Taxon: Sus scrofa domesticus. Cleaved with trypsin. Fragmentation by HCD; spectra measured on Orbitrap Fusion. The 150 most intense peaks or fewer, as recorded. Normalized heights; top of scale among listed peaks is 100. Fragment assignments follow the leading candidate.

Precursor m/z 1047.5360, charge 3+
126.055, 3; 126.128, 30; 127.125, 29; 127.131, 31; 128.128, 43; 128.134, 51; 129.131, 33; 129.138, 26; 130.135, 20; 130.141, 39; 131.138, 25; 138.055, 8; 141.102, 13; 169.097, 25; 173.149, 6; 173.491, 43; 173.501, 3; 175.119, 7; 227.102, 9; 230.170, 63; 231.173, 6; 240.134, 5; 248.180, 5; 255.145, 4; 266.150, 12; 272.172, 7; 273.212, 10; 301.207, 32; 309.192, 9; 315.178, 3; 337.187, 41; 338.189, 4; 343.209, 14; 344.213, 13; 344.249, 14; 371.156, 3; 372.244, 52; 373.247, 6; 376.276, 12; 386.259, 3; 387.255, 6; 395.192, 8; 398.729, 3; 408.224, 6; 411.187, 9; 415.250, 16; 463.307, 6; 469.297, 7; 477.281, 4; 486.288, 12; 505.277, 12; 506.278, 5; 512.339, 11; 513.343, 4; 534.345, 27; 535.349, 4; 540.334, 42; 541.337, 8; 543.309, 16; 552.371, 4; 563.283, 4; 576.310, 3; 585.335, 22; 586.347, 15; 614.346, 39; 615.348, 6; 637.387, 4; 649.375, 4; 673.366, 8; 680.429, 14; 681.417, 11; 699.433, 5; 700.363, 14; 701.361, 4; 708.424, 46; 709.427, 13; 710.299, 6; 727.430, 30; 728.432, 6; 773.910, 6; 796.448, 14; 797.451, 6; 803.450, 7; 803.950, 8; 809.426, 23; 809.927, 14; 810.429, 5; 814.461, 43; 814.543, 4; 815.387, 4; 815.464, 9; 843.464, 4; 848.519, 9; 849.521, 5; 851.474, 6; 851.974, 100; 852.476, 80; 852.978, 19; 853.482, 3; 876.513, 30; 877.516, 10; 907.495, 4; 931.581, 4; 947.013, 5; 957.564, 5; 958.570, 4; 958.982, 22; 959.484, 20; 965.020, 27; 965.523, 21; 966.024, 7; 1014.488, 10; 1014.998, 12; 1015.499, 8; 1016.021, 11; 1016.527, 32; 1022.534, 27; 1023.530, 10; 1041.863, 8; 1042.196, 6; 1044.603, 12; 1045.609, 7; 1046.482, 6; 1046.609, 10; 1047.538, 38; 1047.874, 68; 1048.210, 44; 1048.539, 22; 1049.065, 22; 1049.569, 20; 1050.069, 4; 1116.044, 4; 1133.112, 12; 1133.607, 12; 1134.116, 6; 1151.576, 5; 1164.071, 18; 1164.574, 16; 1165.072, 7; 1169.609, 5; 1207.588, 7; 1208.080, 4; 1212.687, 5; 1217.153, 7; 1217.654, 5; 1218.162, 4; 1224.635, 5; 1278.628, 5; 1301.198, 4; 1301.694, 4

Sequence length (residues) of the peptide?
Length: 26 residues.

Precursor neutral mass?
Result 3139.586 Da; calc: (m/z − 1.00728) × 3.

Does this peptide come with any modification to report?
Yes; a TMT 6/10/11-plex tag on the N-terminus, carbamidomethylation on C18 and a TMT 6/10/11-plex tag on K19.

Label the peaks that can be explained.
- y1, 175.119
- y2, 272.172
- y3, 343.209
- y5, 585.335
- y6, 700.363
- y7, 815.387
- y11^2+, 773.910
- y12^2+, 809.426
- y15^2+, 958.982
- y19^2+, 1164.071
- y20^2+, 1207.588
- b2, 415.250
- b3, 486.288
- b4, 543.309
- b5, 614.346
- b6, 727.430
- b7, 814.461
- b11, 1224.635
- b21^2+, 1278.628
- y2-NH3, 255.145
- b7-H2O, 796.448
- a2, 387.255
- a5, 586.347
- a6, 699.433
- prec-NH3^3+, 1041.863
- prec^3+, 1047.538
- int(PSDA), 371.156
- int(PPSE), 411.187
- intact tag, 230.170
- reporter ion, 126.128
- reporter ion, 127.125
- reporter ion, 127.131
- reporter ion, 128.128
- reporter ion, 128.134
- reporter ion, 129.131
- reporter ion, 129.138
- reporter ion, 130.135
- reporter ion, 130.141
- reporter ion, 131.138
- intact tag M+1, 231.173
- b5 M+1, 615.348
- y6 M+1, 701.361
- b6 M+1, 728.432
- b7-H2O M+1, 797.451
- y12^2+ M+1, 809.927
- y12^2+ M+2, 810.429
- b7 M+1, 815.464
- y15^2+ M+1, 959.484
- prec-NH3^3+ M+1, 1042.196
- prec^3+ M+1, 1047.874
- prec^3+ M+2, 1048.210
- prec^3+ M+3, 1048.539
- y19^2+ M+1, 1164.574
- y19^2+ M+2, 1165.072
- y20^2+ M+1, 1208.080

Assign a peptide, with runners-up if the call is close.
  [+229.1629]-NAAGAISPPSEPSDAITC[+57.0215]K[+229.1629]DDIEAPR: very high, 98%
Apparently also in the isolation window: [+229.1629]-AAPAPAPAPAPAPEPPK[+229.1629]EPEFDASK[+229.1629] (3+, m/z 1047.58): b2 372.244, y1 376.276, y2 463.307, b3 469.297, y3 534.345, b4 540.334, b5 637.387, y4 649.375, b6 708.424, b8 876.513, y7 1022.534, b10 1044.603, y8 1151.576, b12 1212.687